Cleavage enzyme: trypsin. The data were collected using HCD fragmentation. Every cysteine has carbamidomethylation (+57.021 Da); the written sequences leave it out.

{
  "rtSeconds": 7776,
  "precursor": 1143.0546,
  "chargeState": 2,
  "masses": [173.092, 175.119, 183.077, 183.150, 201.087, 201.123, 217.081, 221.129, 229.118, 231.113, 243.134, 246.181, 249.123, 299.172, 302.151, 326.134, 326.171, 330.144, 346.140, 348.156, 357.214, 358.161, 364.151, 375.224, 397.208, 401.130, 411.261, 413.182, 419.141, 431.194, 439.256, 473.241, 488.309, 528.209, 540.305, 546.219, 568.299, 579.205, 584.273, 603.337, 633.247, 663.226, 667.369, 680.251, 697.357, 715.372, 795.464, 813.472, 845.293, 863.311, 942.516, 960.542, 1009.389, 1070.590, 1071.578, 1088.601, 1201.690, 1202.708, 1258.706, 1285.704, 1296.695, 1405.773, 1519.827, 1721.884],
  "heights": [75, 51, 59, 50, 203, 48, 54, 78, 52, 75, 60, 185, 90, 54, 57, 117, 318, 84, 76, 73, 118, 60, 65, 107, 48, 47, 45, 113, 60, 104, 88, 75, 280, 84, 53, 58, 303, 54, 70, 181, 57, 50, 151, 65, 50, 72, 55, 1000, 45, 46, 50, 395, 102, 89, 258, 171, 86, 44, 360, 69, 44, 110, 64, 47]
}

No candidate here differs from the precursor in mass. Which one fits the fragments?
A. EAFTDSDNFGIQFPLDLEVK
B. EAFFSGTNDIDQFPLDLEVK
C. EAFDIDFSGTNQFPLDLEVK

It's A: EAFTDSDNFGIQFPLDLEVK. Tally of matched b and y ions: 14 for A, 9 for B and 9 for C.

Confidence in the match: very strong, 99%
Peaks accounted for: a2 173.092; b2-H2O 183.077; b2 201.087; internal LD-CO 201.123; internal TD 217.081; internal FT-CO 221.129; internal LD 229.118; internal FT-H2O 231.113; internal LE 243.134; y2 246.181; internal FT 249.123; internal GIQ 299.172; internal PLD 326.171; b3-H2O 330.144; internal FTD-H2O 346.140; b3 348.156; y3-H2O 357.214; internal DLE 358.161; internal FTD 364.151; y3 375.224; internal TDSD 419.141; b4-H2O 431.194; internal PLDL 439.256; internal FPLD 473.241; y4 488.309; b5-H2O 546.219; internal PLDLE 568.299; y5 603.337; b6-H2O 633.247; internal PLDLEV 667.369; y7-H2O 795.464; y7 813.472; b8-NH3 863.311; y8 960.542; b9-H2O 1009.389; y9-H2O 1070.590; y9-NH3 1071.578; y9 1088.601; y10 1201.690; y11 1258.706; y12 1405.773; y13 1519.827; y15 1721.884